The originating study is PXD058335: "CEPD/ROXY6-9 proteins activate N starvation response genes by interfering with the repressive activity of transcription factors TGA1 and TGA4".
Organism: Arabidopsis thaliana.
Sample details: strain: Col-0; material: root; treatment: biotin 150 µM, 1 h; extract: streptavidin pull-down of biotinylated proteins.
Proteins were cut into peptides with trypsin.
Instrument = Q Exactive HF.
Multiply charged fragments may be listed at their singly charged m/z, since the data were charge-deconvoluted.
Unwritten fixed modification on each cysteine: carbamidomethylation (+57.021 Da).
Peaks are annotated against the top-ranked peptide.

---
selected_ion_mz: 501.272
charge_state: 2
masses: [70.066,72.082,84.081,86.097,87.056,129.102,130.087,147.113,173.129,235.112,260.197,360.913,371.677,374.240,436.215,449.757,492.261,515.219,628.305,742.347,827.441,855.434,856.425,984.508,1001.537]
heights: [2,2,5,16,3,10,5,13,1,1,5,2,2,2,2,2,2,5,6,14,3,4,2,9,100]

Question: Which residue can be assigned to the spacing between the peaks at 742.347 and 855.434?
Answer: The interval measures 113.087 and matches leucine or isoleucine (L/I), residue mass 113.084.

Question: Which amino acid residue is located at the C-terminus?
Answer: K = lysine.

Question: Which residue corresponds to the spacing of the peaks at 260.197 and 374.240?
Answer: Difference 114.043, in line with asparagine (N) (residue mass 114.043).

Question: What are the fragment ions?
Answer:
m/z 84.081: immonium K-NH3
m/z 86.097: immonium L/I
m/z 87.056: a1
m/z 129.102: y1-H2O
m/z 130.087: y1-NH3
m/z 147.113: y1
m/z 260.197: y2
m/z 371.677: b6++
m/z 374.240: y3
m/z 515.219: b4
m/z 628.305: b5
m/z 742.347: b6
m/z 827.441: a7
m/z 855.434: b7
m/z 1001.537: prec

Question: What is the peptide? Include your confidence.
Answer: NRDEINLK
Est. probability: 0.99
Close rivals: none

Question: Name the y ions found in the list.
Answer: y1, y2 and y3.